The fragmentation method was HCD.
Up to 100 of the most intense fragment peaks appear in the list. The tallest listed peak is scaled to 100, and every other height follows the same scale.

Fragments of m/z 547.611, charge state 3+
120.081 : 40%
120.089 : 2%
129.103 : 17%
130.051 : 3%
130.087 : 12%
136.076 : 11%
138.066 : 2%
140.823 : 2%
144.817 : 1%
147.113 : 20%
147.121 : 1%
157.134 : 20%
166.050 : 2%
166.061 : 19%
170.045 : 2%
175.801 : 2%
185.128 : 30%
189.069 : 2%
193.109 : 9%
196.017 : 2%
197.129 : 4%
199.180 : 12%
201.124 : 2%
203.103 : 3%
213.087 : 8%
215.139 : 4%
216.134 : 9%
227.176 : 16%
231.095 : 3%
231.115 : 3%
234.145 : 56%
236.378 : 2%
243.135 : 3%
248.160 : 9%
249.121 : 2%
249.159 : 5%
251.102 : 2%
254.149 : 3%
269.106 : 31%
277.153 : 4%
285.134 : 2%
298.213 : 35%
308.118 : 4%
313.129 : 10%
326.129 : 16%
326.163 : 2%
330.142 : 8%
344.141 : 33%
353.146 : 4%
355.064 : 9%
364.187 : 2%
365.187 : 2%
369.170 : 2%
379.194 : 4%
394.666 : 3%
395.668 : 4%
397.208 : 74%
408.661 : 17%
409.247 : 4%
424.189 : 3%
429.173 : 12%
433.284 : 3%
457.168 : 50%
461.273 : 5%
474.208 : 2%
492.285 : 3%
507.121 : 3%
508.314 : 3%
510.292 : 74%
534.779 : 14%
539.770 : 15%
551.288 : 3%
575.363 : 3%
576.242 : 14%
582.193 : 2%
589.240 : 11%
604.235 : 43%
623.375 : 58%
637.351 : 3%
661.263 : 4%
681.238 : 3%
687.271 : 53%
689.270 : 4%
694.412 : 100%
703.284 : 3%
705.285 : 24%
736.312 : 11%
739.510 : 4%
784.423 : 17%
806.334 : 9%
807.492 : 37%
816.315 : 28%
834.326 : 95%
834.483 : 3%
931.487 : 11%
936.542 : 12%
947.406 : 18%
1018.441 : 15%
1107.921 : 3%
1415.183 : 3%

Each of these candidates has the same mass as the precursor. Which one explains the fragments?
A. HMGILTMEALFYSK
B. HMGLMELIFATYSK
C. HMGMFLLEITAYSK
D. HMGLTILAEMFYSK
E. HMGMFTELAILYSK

HMGMFTELAILYSK, option E. Matched ions (b and y): 5 for A, 5 for B, 7 for C, 6 for D and 18 for E.

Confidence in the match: 99%
Peak identities:
  147.113 y1
  234.145 y2
  397.208 y3
  510.292 y4
  623.375 y5
  694.412 y6
  807.492 y7
  936.542 y8
  269.106 b2
  326.129 b3
  457.168 b4
  604.235 b5
  705.285 b6
  353.146 b6++
  834.326 b7
  947.406 b8
  474.208 b8++
  1018.441 b9
  129.103 y1-H2O
  130.087 y1-NH3
  216.134 y2-H2O
  379.194 y3-H2O
  492.285 y4-H2O
  308.118 b3-H2O
  687.271 b6-H2O
  344.141 b6-H2O++
  816.315 b7-H2O
  408.661 b7-H2O++
  429.173 a4
  576.242 a5
  806.334 a7
  157.134 int(LA-CO)
  185.128 int(LA)
  189.069 int(MG)
  199.180 int(IL-CO)
  203.103 int(TE-CO)
  213.087 int(TE-H2O)
  215.139 int(EL-CO)
  227.176 int(IL)
  231.095 int(TE)
  243.135 int(EL)
  249.121 int(FT)
  249.159 int(LY-CO)
  251.102 int(YS)
  277.153 int(LY)
  298.213 int(LAI)
  364.187 int(LYS)
  461.273 int(AILY)
  120.081 Imm-F
  136.076 Imm-Y